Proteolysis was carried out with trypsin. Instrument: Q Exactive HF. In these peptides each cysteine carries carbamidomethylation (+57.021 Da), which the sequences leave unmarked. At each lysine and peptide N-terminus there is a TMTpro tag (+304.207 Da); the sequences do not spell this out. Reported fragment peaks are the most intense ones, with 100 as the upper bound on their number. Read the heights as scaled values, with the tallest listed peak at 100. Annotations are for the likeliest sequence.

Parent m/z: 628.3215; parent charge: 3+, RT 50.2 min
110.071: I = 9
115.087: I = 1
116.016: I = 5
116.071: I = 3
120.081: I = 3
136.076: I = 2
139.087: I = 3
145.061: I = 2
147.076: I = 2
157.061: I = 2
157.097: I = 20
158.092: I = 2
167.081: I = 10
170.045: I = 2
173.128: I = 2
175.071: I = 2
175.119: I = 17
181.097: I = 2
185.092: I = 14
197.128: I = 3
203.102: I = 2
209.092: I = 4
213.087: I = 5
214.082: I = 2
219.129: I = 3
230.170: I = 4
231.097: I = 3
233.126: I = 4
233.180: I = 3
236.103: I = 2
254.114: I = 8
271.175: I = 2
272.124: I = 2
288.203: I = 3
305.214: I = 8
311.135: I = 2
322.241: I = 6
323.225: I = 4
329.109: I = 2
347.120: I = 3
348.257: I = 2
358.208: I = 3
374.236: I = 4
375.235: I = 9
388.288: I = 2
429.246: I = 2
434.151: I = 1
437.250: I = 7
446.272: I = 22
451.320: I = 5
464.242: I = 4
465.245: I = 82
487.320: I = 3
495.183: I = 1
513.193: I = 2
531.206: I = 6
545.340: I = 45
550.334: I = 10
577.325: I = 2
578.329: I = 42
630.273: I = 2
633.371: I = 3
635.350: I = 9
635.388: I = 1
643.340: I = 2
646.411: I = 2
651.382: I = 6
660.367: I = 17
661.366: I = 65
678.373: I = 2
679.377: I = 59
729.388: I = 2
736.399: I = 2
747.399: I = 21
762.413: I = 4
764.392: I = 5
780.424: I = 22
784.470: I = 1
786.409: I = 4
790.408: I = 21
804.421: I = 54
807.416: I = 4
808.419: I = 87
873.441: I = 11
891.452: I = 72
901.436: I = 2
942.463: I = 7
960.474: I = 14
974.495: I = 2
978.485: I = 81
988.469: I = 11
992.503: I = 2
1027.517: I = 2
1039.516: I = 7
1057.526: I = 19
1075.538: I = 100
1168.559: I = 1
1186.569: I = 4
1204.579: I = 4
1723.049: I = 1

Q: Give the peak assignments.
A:
m/z 1075.538: y11
m/z 808.419: b4
m/z 465.245: b1
m/z 978.485: y10
m/z 891.452: y9
m/z 661.366: b3-H2O
m/z 679.377: b3
m/z 804.421: y8
m/z 545.340: y5
m/z 578.329: b2
m/z 446.272: y4
m/z 780.424: a4
m/z 747.399: y7
m/z 790.408: b4-H2O
m/z 157.097: int PS-CO
m/z 1057.526: y11-H2O
m/z 660.367: y6
m/z 175.119: y1
m/z 185.092: int PS
m/z 960.474: y10-H2O
m/z 873.441: y9-H2O
m/z 167.081: int PS-H2O
m/z 550.334: a2
m/z 375.235: y3
m/z 254.114: int PSS-H2O
m/z 305.214: cleaved tag
m/z 437.250: a1
m/z 651.382: a3
m/z 531.206: int PSSGSD
m/z 213.087: int TE-H2O
m/z 786.409: y8-H2O
m/z 1204.579: y12
m/z 1186.569: y12-H2O
m/z 288.203: y2
m/z 358.208: y3-NH3
m/z 231.097: int TE
m/z 347.120: int SGSD
m/z 145.061: int SG
m/z 429.246: y4-NH3
m/z 271.175: y2-NH3
m/z 992.503: b6
m/z 158.092: y1-NH3
m/z 147.076: int SS-CO
m/z 729.388: y7-H2O
m/z 157.061: int SS-H2O
m/z 272.124: int PSS
m/z 175.071: int SS
m/z 203.102: int TE-CO
m/z 643.340: y6-NH3
m/z 974.495: b6-H2O

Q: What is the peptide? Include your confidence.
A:
1. CLTEPSSGSDVASIR - firm, 99%

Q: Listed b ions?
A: b1, b2, b3, b4 and b6.